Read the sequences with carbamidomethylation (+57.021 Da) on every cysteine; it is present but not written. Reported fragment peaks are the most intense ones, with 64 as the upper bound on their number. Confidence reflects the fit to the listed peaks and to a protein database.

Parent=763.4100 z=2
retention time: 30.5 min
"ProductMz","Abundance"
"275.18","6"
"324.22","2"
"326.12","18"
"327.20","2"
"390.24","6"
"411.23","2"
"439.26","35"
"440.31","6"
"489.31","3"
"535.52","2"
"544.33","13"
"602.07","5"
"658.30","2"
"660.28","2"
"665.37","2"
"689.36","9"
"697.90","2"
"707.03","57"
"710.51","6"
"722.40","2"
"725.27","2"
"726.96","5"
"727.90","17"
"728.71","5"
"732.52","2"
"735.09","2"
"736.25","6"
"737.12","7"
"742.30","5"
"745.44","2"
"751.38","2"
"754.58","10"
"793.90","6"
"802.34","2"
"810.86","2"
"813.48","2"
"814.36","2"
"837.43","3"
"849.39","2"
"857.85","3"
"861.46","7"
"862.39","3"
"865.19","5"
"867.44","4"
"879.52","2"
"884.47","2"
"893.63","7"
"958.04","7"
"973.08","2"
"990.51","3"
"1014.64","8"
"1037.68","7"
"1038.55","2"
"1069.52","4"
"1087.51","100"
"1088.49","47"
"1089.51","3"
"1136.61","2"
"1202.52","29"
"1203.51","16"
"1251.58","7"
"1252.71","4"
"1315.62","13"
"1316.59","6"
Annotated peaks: 275.18 y3 +AGK; 390.24 y4 +D; 489.31 y5 +V; 689.36 y7 +SL; 861.46 y9 +TA; 990.51 y10 +E; 1087.51 y11 +P; 544.33 y11++; 1202.52 y12 +D; 1315.62 y13 +I; 707.03 y14++ +P; 324.22 b3 +LPI; 439.26 b4 +D; 665.37 b6 +PE; 837.43 b8 +TA; 1037.68 b10 +SL; 1136.61 b11 +V; 1251.58 b12 +D; 742.30 y8-H2O; 1069.52 y11-H2O; 411.23 a4; 754.58 parent-H2O++; 440.31 b4 isotope; 862.39 y9 isotope; 1038.55 b10 isotope; 1088.49 y11 isotope; 1203.51 y12 isotope; 1252.71 b12 isotope; 1316.59 y13 isotope
Call: LPIDPETASLVDAGK
ID confidence: confident
Modifications: none
Molecular formula: C67H112N16O24
Calculated monoisotopic mass: 1524.8035 Da
Precursor error: +1.2 ppm
Matched intensity: 73%
Bonds covered: 10 of 14
From protein: Iron-sulfur cluster carrier protein (B2M23_16630, A0AAC9QWX4)
Protein positions: 245-259
Organism: Eubacterium limosum

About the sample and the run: The specimen is from Eubacterium limosum. Proteome of Eubacterium limosum grown on gamma-butyrobetaine to identify enzymes for its demethylation. Four biological replicate cultures were analyzed; comparison to lactate-grown cells comes from earlier datasets. Protein digestion was performed with trypsin. Spectra from Orbitrap Fusion. The fragment scans are low resolution (about ±0.5 m/z).